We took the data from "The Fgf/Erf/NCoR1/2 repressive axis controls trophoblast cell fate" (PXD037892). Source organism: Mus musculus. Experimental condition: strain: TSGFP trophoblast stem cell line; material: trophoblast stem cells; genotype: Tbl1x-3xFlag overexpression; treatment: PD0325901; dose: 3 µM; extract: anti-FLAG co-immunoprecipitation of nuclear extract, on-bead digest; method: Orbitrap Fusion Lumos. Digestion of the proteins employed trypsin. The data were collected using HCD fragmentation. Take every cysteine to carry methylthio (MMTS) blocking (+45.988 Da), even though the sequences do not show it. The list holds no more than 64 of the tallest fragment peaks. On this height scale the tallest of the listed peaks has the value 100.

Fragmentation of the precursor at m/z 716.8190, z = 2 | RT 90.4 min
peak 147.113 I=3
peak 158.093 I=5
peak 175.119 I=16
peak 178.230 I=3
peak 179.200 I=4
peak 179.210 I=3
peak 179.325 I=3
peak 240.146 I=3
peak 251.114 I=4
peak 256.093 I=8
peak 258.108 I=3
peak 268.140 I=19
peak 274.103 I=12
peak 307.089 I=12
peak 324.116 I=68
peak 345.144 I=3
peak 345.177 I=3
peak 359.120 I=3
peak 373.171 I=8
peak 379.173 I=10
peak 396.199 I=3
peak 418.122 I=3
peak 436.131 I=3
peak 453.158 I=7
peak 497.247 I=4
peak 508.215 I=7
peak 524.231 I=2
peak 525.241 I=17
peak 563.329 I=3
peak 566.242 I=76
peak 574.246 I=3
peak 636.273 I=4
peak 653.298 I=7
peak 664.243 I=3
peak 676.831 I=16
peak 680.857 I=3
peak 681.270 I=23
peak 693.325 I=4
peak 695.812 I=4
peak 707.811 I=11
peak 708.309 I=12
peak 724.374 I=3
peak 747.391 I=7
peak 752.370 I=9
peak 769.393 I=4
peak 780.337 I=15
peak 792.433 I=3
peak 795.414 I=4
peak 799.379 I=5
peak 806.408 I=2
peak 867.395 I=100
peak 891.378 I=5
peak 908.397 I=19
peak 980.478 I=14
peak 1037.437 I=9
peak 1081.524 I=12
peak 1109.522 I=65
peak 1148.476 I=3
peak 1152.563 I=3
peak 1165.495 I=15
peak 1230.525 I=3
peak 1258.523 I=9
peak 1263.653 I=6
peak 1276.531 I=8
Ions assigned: 175.12: y1 +R | 324.12: y2 +C | 453.16: y3 +E | 566.24: y4 +L | 681.27: y5 +D | 780.34: y6 +V | 908.40: y7 +Q | 1037.44: y8 +E | 1165.50: y9 +Q | 268.14: b2 +(-17.03)-QR | 396.20: b3 +Q | 525.24: b4 +E | 653.30: b5 +Q | 752.37: b6 +V | 867.40: b7 +D | 980.48: b8 +L | 1109.52: b9 +E | 1258.52: b10 +C | 158.09: y1-17 | 307.09: y2-17 | 436.13: y3-17 | 664.24: y5-17 | 891.38: y7-17 | 1148.48: y9-17 | 574.25: y9-18^2 | 251.11: b2-17 | 379.17: b3-17 | 508.22: b4-17 | 636.27: b5-17 | 240.15: a2 | 497.25: a4 | 724.37: a6 | 1081.52: a9 | 1230.53: a10 | 707.81: prec-18^2 | 708.31: prec-17^2 | 258.11: int. QE
Ranked matches:
#1 (-17.03)-QRQEQVDLECR [very strong, 99%]
Modified residues: cyclisation to pyroglutamate on the N-terminus
Elemental formula: C56H93N19O21S2
Theoretical neutral mass: 1431.6235 Da
Precursor neutral mass: 1431.623 Da
Order not fixed by the main ion series: Q1-R2